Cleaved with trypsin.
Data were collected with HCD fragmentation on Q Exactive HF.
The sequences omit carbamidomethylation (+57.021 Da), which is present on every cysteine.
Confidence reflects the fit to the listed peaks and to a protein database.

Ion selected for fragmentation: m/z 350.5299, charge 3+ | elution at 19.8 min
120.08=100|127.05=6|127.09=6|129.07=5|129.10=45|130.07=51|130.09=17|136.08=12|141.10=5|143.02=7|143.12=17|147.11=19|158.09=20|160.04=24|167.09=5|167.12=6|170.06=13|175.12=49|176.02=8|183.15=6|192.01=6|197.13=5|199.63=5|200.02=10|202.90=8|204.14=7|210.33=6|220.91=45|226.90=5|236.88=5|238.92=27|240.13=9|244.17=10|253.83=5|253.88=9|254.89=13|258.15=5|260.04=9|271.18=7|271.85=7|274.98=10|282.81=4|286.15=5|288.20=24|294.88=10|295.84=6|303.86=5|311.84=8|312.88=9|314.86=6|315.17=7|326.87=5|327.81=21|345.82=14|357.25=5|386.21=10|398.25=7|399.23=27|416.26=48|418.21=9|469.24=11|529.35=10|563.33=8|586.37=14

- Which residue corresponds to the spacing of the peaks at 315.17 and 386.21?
  Difference 71.04, in line with alanine (A) (residue mass 71.04).

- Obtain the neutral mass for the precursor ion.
  By the relation M = (m/z − 1.00728) × 3, M is 1048.568 Da.

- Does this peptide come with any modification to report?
  No modifications to list.

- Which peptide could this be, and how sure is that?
  KGEATFQLR, 99%

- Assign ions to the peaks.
  immonium F = 120.08, y1 = 175.12, y3 = 416.26, y3-NH3 = 399.23, y2 = 288.20, y1-NH3 = 158.09, b5-H2O = 469.24, b4 = 386.21, y4 = 563.33, y3-H2O = 398.25, b3 = 315.17, y2-NH3 = 271.18